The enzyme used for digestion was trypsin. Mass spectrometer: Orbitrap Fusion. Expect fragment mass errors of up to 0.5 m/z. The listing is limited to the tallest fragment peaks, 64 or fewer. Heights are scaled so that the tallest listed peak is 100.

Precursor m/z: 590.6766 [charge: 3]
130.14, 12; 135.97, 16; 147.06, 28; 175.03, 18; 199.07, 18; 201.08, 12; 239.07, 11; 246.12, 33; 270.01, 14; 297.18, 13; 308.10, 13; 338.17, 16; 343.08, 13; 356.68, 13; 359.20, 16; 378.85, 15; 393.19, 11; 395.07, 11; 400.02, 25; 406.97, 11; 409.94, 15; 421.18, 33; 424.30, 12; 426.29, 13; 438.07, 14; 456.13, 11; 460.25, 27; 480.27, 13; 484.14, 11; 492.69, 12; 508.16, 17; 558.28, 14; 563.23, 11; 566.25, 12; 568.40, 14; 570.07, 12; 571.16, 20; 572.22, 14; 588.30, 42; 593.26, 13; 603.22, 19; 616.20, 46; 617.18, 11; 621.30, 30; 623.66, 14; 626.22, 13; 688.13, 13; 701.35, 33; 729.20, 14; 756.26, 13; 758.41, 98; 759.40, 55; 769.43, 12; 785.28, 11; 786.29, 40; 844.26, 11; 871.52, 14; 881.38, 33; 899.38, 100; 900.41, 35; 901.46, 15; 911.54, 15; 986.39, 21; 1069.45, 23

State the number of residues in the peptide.
The peptide is 16 residues long.

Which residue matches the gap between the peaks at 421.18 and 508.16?
The distance between the peaks is 86.98, which fits the residue mass of serine (S), 87.03.

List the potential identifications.
LGIHSLYDLGLQTLVK (confidence 99%)

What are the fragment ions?
b8 (899.38) | y7 (758.41) | y7 M+1 (759.40) | y5 (588.30) | b8 M+1 (900.41) | y2 (246.12) | y6 (701.35) | b8-H2O (881.38) | b4 (421.18) | b6 (621.30) | y1 (147.06) | y4 (460.25) | b10 (1069.45) | b5 (508.16) | y3 (359.20) | imm. Y (135.97) | y8 (871.52) | a5 (480.27) | a6 (593.26) | a4 or b7++ (393.19)